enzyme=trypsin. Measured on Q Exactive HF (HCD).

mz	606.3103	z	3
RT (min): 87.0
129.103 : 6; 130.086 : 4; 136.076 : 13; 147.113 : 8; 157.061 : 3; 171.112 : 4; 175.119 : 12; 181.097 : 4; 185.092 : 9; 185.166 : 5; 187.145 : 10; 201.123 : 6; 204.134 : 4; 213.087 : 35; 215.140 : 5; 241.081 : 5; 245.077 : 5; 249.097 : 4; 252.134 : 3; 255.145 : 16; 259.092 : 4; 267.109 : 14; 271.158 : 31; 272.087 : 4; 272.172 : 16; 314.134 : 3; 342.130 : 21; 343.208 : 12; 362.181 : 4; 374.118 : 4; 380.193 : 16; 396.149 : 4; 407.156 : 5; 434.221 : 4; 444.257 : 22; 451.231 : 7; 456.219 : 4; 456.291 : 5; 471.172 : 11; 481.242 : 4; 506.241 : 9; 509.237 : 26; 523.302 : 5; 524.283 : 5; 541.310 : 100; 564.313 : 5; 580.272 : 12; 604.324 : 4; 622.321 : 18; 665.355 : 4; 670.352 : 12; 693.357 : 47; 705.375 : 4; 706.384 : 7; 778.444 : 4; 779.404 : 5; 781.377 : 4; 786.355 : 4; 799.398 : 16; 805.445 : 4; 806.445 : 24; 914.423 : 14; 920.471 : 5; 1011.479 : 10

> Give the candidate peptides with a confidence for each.
- LEHEIALPDEEPTAPR (99%)

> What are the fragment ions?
{"y1": 175.119, "PD-CO internal": 185.092, "PD internal": 213.087, "a2": 215.140, "EE-H2O internal": 241.081, "DE internal": 245.077, "EH-H2O internal": 249.097, "y2-NH3": 255.145, "EE internal": 259.092, "EH internal": 267.109, "y5²⁺": 271.158, "y2": 272.172, "PDE internal": 342.130, "y3": 343.208, "b3-H2O": 362.181, "DEE internal": 374.118, "b3": 380.193, "EHE internal": 396.149, "y4": 444.257, "HEIA internal": 451.231, "PDEE internal": 471.172, "a4": 481.242, "y9²⁺": 506.241, "b4": 509.237, "y5-H2O": 523.302, "y5-NH3": 524.283, "y5": 541.310, "b5": 622.321, "y6": 670.352, "b6": 693.357, "a7": 778.444, "y7-H2O": 781.377, "y7": 799.398, "b7": 806.445, "y8": 914.423, "y9": 1011.479}